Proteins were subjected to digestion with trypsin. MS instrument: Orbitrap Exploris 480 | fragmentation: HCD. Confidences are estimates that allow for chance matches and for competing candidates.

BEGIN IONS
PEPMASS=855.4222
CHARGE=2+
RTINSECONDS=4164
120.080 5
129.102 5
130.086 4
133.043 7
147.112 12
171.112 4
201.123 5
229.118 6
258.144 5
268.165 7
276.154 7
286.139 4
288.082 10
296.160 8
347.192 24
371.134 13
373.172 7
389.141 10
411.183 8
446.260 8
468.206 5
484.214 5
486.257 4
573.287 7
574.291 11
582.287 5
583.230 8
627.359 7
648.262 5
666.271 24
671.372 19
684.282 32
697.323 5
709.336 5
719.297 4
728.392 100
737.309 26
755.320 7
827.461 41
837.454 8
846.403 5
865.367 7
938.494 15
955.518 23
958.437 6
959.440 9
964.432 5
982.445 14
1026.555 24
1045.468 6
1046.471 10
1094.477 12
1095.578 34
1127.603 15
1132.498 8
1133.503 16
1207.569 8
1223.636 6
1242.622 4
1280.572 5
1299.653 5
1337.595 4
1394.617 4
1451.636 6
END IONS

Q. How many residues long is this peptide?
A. The peptide has 17 residues.

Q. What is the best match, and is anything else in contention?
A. (pyro)-QAIDGDTAQVGPQVAEK
Conf.: 99%

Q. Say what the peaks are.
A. 728.392 is y7; 827.461 is y8; 684.282 is b7; 737.309 is b8-H2O; 666.271 is b7-H2O; 1026.555 is y10; 347.192 is y3; 955.518 is y9; 671.372 is y6; 938.494 is y9-NH3; 1127.603 is y11; 982.445 is b10; 147.112 is y1; 288.082 is int. DGD; 411.183 is b4; 446.260 is y4; 296.160 is b3; 583.230 is b6; 865.367 is b9-H2O; 276.154 is y2; 268.165 is a3; 755.320 is b8; 229.118 is int. ID; 129.102 is y1-H2O; 258.144 is y2-H2O; 964.432 is b10-H2O; 201.123 is int. ID-CO; 468.206 is b5; 1299.653 is y13; 1242.622 is y12; 130.086 is y1-NH3; 286.139 is int. IDG
Probably co-isolated: AVSDIQPEELPQNLR, 2+, precursor 854.95. Ions: 171.112 is b2; 373.172 is b4; 486.257 is b5; 627.359 is y5; 1095.578 is y9; 1223.636 is y10